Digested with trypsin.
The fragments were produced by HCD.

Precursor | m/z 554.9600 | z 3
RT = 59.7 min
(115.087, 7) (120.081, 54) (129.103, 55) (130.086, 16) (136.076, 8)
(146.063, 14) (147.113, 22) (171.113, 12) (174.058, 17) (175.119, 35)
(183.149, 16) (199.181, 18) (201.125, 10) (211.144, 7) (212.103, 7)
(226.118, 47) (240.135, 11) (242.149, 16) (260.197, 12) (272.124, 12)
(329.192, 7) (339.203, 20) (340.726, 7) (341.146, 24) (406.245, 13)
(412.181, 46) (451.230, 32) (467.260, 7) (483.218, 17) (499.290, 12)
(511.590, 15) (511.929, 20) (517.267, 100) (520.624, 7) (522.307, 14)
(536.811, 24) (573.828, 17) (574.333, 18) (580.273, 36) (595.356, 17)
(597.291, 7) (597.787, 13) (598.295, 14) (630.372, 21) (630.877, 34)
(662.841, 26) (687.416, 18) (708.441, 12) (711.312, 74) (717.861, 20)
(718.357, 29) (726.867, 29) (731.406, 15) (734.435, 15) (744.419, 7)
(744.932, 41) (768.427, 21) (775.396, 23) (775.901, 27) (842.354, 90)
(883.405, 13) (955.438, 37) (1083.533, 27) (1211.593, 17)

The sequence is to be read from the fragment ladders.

The precursor sits at m/z 554.9600 with charge 3+, so the neutral mass is 1661.858 Da.

y series | from C-terminus | start H2O + H+ (19.018):
y1 175.119: +156.101 = R
y3 451.230: +276.111 = a gap consistent with E + F
y4 580.273: +129.043 = E
y5 711.312: +131.039 = M
y6 842.354: +131.042 = M
y7 955.438: +113.084 = L/I
y8 1083.533: +128.095 = K
y9 1211.593: +128.060 = Q
Step from the final y ion to the whole peptide (MH+): 451.27 = an unread stretch

b ions in order from the N-terminus, measured from a proton (1.007):
b2 211.144: +210.137 = a gap consistent with L/I + P
b3 339.203: +128.059 = Q
b ion 708.441: +369.238 = an unread stretch

Across the two ladders, b 339.203 to the complement of y 1211.593: 113.08 = L/I

These singly charged ions give only part of the sequence: [210.137 Da]QLQKLMME[276.111 Da]R. Leu and Ile weigh the same, so both are written L.

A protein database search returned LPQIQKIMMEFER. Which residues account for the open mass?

210.137 = LP (calculated 210.137)
276.111 = FE (calculated 276.111)
Whole peptide: calculated 1661.863 Da, measured 1661.858.

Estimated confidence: 99%
Fragment ions: 175.119: y(1), 451.230: y(3), 226.118: y(3)^2, 580.273: y(4), 711.312: y(5), 842.354: y(6), 955.438: y(7), 1083.533: y(8), 1211.593: y(9), 662.841: y(10)^2, 726.867: y(11)^2, 775.396: y(12)^2, 517.267: y(12)^3, 211.144: b(2), 339.203: b(3), 708.441: b(6), 597.291: y(9)-H2O^2, 597.787: y(9)-NH3^2, 717.861: y(11)-H2O^2, 718.357: y(11)-NH3^2, 183.149: a(2), 242.149: int. QI, 467.260: int. PQIQ, 595.356: int. PQIQK, 120.081: F immonium, 775.901: y(12)^2+i